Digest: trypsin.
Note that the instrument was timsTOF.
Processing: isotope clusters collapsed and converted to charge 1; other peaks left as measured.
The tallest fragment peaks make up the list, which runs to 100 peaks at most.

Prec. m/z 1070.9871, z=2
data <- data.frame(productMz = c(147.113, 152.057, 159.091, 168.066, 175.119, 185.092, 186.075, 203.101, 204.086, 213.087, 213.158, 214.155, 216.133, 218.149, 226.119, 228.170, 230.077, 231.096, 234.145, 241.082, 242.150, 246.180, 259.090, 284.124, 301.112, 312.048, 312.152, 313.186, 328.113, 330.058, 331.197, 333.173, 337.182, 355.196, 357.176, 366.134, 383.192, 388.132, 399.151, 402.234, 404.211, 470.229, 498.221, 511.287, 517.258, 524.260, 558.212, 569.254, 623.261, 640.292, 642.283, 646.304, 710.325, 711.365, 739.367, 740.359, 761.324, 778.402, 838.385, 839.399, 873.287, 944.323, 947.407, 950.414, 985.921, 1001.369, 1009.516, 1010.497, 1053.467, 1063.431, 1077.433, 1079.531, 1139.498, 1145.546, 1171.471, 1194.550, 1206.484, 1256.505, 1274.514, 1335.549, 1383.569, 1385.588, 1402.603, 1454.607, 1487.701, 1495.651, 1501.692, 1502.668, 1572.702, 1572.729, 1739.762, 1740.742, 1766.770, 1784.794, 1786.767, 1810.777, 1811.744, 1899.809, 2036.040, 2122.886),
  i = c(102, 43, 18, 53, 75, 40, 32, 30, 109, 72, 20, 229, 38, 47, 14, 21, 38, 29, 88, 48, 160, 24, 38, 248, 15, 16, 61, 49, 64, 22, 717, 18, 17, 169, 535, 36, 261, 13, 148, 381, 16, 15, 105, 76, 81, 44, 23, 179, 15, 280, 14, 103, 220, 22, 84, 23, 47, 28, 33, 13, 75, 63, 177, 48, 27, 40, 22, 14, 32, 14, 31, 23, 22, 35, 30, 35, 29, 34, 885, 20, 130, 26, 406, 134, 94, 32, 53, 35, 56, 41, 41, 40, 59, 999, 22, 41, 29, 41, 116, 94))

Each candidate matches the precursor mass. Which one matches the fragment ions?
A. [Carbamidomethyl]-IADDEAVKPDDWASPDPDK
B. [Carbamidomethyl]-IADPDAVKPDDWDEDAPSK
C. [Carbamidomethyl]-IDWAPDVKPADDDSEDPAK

Best fit: B

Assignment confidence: 90%
Peak assignments:
147.113	y1+
234.145	y2+
331.197	y3+
402.234	y4+
517.258	y5+
646.304	y6+
761.324	y7+
947.407	y8+
1274.514	y11+
1402.603	y12+
1501.692	y13+
1572.729	y14+
1784.794	y16+
1899.809	y17+
950.414	y17++
985.921	y18++
242.150	b2+
357.176	b3+
569.254	b5+
640.292	b6+
739.367	b7+
1079.531	b10+
1194.550	b11+
1495.651	b13+
1810.777	b16+
216.133	y2-H2O+
313.186	y3-H2O+
1256.505	y11-H2O+
1385.588	y12-NH3+
1766.770	y16-H2O+
214.155	a2+
711.365	a7+
185.092	int PS
213.087	int DP
228.170	int VK
284.124	int ADP
328.113	int DPD
383.192	int PDAV
399.151	int ADPD
511.287	int PDAVK
159.091	immonium W